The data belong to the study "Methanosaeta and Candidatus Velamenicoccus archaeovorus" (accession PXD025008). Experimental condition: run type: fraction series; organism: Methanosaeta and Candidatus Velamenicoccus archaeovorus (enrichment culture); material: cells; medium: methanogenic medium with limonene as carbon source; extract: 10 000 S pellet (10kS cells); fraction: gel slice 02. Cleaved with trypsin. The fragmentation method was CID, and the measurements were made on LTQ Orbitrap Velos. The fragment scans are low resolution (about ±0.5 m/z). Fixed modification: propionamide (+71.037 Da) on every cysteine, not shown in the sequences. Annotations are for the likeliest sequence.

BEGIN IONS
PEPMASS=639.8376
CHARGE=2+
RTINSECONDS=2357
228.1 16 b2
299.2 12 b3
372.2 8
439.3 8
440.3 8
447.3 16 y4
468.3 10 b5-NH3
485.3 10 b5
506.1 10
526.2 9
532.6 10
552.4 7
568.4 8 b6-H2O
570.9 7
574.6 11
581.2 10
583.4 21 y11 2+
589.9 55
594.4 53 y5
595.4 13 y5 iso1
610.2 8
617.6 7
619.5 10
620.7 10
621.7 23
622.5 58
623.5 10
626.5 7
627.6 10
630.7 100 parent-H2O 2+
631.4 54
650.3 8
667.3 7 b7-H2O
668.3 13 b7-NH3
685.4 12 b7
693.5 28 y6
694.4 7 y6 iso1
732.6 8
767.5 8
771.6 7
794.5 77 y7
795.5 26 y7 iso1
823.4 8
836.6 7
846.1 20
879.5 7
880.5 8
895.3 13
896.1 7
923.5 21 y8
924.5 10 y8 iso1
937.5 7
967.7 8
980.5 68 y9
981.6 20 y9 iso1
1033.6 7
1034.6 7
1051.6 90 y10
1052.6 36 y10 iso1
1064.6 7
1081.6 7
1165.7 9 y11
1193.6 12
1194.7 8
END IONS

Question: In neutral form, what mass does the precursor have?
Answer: That works out to 1277.661 Da: (m/z − 1.00728) × 2.

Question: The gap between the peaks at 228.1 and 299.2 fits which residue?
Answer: Delta = 71.1; match: alanine (A) (residue mass 71.0).

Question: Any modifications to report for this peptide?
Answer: No, none.

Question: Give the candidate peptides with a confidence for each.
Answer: INAGETVFNSVK [very high]

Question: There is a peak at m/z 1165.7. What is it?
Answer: What appears at m/z 1165.7 is y11, namely the last 11 residues (NAGETVFNSVK), charge 1+.